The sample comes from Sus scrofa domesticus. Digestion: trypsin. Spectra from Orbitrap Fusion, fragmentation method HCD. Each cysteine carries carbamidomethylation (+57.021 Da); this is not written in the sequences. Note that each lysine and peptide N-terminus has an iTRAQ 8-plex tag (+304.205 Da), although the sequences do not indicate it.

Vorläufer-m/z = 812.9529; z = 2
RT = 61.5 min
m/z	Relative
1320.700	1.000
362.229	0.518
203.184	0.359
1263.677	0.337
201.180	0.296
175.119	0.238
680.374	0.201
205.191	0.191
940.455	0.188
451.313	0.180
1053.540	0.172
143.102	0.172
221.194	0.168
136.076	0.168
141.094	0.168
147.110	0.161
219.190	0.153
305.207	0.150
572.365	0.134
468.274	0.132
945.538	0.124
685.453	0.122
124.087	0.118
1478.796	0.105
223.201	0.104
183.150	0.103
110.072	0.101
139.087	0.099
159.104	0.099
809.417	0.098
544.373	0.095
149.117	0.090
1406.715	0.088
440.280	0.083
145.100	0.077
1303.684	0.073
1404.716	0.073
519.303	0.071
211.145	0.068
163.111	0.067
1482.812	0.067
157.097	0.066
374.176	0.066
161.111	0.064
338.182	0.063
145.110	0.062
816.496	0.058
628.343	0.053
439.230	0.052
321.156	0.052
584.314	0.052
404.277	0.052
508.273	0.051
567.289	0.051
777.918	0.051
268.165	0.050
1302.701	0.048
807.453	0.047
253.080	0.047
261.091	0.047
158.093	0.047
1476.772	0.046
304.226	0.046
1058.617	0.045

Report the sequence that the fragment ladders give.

From precursor m/z 812.9529 and charge 2+, the neutral mass comes to 1623.891 Da.

Here is the y series, read from the C-terminus and starting from water plus a proton (19.018):
y1 175.119: +156.101 = R
y2 338.182: +163.063 = Y
y3 439.230: +101.048 = T
y4 567.289: +128.059 = Q
y5 680.374: +113.085 = L/I
y6 809.417: +129.043 = E
y7 940.455: +131.038 = M
y8 1053.540: +113.085 = L/I
y10 1263.677: +210.137 = a mass that would fit L/I + P
Intact peptide (MH+) less the final y ion: 361.22 = G with the terminal +304.21

b ladder, starting at 1.007 for a proton, read from the N-terminus:
b 572.365: +571.358 = a gap, not read here
b 685.453: +113.088 = L/I
b 816.496: +131.043 = M
b 945.538: +129.042 = E
b 1058.617: +113.079 = L/I

Combined: G(210.137 Da)LMELQTYR. These steps give only the mass of each gap. L stands for leucine or isoleucine, which have the same mass.

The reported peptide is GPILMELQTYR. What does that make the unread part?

Gap 210.137 -> PI (210.137)
The whole peptide comes to 1623.896 Da, against 1623.891 measured.

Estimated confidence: confident
Peaks accounted for: 175.119 -> y1 | 338.182 -> y2 | 439.230 -> y3 | 567.289 -> y4 | 680.374 -> y5 | 809.417 -> y6 | 940.455 -> y7 | 1053.540 -> y8 | 1263.677 -> y10 | 572.365 -> b3 | 685.453 -> b4 | 816.496 -> b5 | 945.538 -> b6 | 1058.617 -> b7 | 158.093 -> y1-NH3 | 321.156 -> y2-NH3 | 544.373 -> a3 | 374.176 -> internal LME | 584.314 -> internal PILME | 136.076 -> Imm-Y